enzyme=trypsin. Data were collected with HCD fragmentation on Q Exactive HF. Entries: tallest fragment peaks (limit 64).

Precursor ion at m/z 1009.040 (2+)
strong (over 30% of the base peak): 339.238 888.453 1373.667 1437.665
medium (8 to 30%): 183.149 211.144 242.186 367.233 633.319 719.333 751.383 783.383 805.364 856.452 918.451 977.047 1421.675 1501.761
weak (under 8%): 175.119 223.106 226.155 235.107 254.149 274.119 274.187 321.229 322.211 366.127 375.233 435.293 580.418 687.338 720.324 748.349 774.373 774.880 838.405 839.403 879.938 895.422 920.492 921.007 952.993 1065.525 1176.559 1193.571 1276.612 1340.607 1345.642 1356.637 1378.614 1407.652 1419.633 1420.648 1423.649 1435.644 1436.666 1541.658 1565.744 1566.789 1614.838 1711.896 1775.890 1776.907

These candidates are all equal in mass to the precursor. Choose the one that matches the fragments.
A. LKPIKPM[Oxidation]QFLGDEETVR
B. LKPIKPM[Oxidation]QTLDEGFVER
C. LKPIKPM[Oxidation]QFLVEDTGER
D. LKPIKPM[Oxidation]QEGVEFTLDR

Answer A: LKPIKPM[Oxidation]QFLGDEETVR.

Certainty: almost certain
Assignments:
- y12-CH4SO, 1373.667
- y12, 1437.665
- b3, 339.238
- y15++, 888.453
- y5, 633.319
- int PI, 211.144
- y15-CH4SO++, 856.452
- int PI-CO, 183.149
- y13++, 783.383
- y7, 805.364
- y13-CH4SO++, 751.383
- b2, 242.186
- y12++, 719.333
- parent-CH4SO++, 977.047
- y13-CH4SO, 1501.761
- y8, 918.451
- y15-CH4SO, 1711.896
- y10, 1193.571
- y15 M+1, 1776.907
- y3, 375.233
- y9, 1065.525
- y1, 175.119
- y12-CH4SO++, 687.338
- y13, 1565.744
- y11-CH4SO, 1276.612
- y12-NH3, 1420.648
- y15-NH3++, 879.938
- y12-H2O, 1419.633
- b3-NH3, 322.211
- y15, 1775.890
- y10-NH3, 1176.559
- y6, 748.349
- b4-NH3, 435.293
- y13-NH3++, 774.880
- int KP, 226.155
- y11, 1340.607
- b5, 580.418
- y13-H2O++, 774.373
- y2, 274.187
- b3-H2O, 321.229
- y14-CH4SO, 1614.838